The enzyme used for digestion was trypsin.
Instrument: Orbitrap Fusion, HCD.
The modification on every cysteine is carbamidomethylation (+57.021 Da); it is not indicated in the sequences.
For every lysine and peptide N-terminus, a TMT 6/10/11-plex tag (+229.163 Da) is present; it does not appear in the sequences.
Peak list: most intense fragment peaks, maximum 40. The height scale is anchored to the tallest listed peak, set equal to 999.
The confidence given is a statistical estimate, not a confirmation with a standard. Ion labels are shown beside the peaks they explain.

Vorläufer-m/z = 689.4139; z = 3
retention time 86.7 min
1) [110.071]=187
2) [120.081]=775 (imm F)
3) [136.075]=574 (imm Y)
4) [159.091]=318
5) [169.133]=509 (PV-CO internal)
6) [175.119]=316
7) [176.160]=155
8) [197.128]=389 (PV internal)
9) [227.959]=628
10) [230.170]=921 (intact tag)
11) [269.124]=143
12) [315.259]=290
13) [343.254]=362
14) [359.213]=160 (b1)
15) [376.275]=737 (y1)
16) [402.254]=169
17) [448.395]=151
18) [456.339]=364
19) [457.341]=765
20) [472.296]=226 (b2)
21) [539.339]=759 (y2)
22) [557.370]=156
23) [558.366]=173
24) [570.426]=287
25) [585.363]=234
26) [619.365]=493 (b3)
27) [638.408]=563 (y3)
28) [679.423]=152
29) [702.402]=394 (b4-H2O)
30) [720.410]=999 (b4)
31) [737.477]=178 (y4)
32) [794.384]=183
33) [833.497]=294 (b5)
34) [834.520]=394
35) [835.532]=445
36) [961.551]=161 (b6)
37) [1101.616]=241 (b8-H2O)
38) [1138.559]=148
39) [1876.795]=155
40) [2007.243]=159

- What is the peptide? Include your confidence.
  ELFTIQGTIPVVYK
Conf.: confident

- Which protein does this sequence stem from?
  Tumor suppressor protein 101 (TSG101, Q9VVA7), residues 52 to 65.

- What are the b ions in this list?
  b1, b2, b3, b4, b5 and b6.

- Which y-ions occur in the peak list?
  y1, y2, y3 and y4.

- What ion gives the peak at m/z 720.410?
  At m/z 720.410 the ion is b4, which denotes the first 4 residues (ELFT), charge 1+.